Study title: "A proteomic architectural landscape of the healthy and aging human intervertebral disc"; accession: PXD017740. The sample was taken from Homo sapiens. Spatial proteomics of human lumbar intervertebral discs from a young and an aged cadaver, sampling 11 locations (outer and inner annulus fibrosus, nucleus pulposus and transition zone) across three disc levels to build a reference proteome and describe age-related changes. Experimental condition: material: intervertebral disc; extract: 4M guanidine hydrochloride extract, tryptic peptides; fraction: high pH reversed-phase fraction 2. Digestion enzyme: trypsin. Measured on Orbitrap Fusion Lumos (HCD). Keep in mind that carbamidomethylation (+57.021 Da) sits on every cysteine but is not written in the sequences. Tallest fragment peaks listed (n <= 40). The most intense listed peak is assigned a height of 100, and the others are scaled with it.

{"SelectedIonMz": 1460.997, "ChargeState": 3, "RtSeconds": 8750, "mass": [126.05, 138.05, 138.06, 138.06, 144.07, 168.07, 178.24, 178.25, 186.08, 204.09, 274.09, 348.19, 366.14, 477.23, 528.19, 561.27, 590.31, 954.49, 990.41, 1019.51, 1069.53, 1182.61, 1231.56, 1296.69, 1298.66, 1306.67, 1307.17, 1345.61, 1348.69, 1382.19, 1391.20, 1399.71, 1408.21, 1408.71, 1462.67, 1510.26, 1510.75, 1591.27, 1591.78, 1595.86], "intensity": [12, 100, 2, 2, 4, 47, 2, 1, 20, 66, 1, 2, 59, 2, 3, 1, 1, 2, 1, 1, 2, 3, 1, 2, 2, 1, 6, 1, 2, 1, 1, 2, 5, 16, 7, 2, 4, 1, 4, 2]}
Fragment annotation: oxonium HexNAc fragment (138.05), oxonium HexNAc fragment (144.07), oxonium HexNAc-2H2O (168.07), oxonium HexNAc-H2O (186.08), oxonium HexNAc (204.09), y3 (348.19), oxonium HexHexNAc (366.14), y4 (477.23), oxonium Hex2HexNAc (528.19), b5 (561.27), y5 (590.31), y8 (954.49), y9 (1069.53), y10 (1182.61), Y0^2+ (1306.67), Y1^2+ (1408.21)
Assignment: AFENVTDLQWLILDHNLLENSK with an N-glycan of about 1769 Da, composition not settled
Probability correct: 90%
Measured neutral mass: 4379.969 Da